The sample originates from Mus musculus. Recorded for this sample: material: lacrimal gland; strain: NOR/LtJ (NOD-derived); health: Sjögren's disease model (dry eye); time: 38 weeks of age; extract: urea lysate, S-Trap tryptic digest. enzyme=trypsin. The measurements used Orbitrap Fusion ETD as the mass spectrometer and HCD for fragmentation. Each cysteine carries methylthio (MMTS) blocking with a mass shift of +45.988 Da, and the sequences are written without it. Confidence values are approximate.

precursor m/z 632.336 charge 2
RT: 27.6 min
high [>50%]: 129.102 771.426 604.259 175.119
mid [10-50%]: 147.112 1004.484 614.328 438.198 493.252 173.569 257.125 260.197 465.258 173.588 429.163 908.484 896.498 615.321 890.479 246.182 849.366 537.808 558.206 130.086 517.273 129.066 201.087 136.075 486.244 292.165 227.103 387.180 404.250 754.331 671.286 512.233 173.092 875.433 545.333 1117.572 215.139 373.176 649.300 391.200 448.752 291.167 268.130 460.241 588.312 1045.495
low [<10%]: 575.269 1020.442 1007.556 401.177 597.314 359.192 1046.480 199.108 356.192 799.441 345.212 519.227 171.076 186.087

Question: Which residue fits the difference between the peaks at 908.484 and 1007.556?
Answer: The peaks are 99.072 apart, matching valine (V) with residue mass 99.068.

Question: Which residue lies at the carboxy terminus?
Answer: Lysine, symbol K.

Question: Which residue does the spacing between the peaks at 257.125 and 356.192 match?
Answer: Difference 99.067, in line with valine (V) (residue mass 99.068).

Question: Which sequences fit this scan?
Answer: GAQVHPEGVELK
Est. probability: 99%

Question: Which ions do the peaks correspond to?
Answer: b2 at 129.066, y1-H2O at 129.102, y1-NH3 at 130.086, y1 at 147.112, b3 at 257.125, y2 at 260.197, b4 at 356.192, a5 at 465.258, b5 at 493.252, internal PEGVE at 512.233, y5 at 545.333, y7 at 771.426, b9 at 875.433, y8-H2O at 890.479, y8 at 908.484, b10 at 1004.484, y9 at 1007.556, b11 at 1117.572

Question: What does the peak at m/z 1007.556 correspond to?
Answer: The peak at m/z 1007.556 comes from y9, that is, the last 9 residues (VHPEGVELK), charge 1+.

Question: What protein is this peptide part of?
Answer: Guanine nucleotide-exchange factor SEC12 (Preb, Q9WUQ2), residues 129 to 140.